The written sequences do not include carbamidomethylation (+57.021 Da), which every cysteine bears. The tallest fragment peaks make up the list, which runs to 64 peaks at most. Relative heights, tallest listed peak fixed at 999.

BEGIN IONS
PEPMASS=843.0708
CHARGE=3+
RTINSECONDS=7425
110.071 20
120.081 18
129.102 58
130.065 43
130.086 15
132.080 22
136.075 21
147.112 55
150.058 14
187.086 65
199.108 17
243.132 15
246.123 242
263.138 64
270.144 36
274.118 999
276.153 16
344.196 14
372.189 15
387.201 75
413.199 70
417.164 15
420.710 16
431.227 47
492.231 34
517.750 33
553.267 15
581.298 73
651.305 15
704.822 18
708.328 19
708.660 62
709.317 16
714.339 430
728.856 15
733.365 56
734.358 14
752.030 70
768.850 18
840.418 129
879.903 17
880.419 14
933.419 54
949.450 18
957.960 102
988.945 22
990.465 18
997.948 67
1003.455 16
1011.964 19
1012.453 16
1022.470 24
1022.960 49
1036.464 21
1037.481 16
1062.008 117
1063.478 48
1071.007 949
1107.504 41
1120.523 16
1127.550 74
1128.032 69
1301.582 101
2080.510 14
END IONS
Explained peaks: 110.071 [imm. H] | 129.102 [y1-18] | 130.086 [y1-17] | 147.112 [y1] | 246.123 [a2] | 274.118 [b2] | 276.153 [y2] | 387.201 [b3] | 492.231 [y4] | 651.305 [y12^2+] | 714.339 [y20^3+] | 733.365 [y6] | 752.030 [y21^3+] | 840.418 [b16^2+] | 879.903 [y16^2+] | 949.450 [y8] | 957.960 [y18^2+] | 1022.470 [y19^2+] | 1036.464 [y9] | 1062.008 [b20^2+] | 1071.007 [y20^2+] | 1107.504 [y10] | 1127.550 [y21^2+] | 1301.582 [y12]
Proposed peptide: SWIPEGVVRSN(deam)GHASTDQLSEEK
Conf.: 99%
Not ruled out: none found
PTMs: deamidation on N11
Chemical formula: C107H167N31O40
Error: -3.2 ppm
Bond coverage: 15 of 22

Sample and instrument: In terms of species, the sample is from Homo sapiens. Experimental condition: material: colorectal tissue, microdissected cells (FFPE); clinical group: normal mucosa. Proteins were cut into peptides with trypsin. MS2 fragmentation method: HCD.